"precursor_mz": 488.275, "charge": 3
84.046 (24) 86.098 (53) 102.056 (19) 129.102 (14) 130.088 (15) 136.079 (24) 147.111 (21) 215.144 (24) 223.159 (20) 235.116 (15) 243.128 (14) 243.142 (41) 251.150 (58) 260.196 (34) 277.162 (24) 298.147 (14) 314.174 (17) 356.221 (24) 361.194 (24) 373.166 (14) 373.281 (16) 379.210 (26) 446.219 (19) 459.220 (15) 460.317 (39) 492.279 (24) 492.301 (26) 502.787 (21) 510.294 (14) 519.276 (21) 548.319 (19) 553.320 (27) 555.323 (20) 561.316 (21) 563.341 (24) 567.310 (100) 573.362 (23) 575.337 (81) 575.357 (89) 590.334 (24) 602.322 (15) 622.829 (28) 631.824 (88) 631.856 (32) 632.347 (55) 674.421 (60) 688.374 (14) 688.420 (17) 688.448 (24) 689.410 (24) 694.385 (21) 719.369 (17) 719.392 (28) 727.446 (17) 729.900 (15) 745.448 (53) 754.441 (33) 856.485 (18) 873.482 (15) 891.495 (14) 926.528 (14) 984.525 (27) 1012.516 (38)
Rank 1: LELYAQATEALLK, probability 0.99
Mods: none; Matched intensity: 23%; Cleavages seen: 8 of 12; Source protein: Nondiscriminating glutamyl-tRNA synthetase EARS2, mitochondrial (EARS2, Q5JPH6)
Peak labels: y(6) (674.421), y(7) (745.448), imm L/I (86.098), y(2) (260.196), b(3) (356.221), y(5) (573.362), y(1) (147.111), b(4) (519.276), imm E (102.056), y(8)-NH3 (856.485), EAL internal (314.174), y(7)-H2O (727.446), y(3) (373.281), y(1)-NH3 (130.088), y(9)-H2O (926.528), y(1)-H2O (129.102)

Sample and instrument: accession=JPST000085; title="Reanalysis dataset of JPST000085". Species: Homo sapiens. The sample: strain: 585A1 induced pluripotent stem cell line; material: cells. Proteins were digested with trypsin. Data were collected on TripleTOF 5600.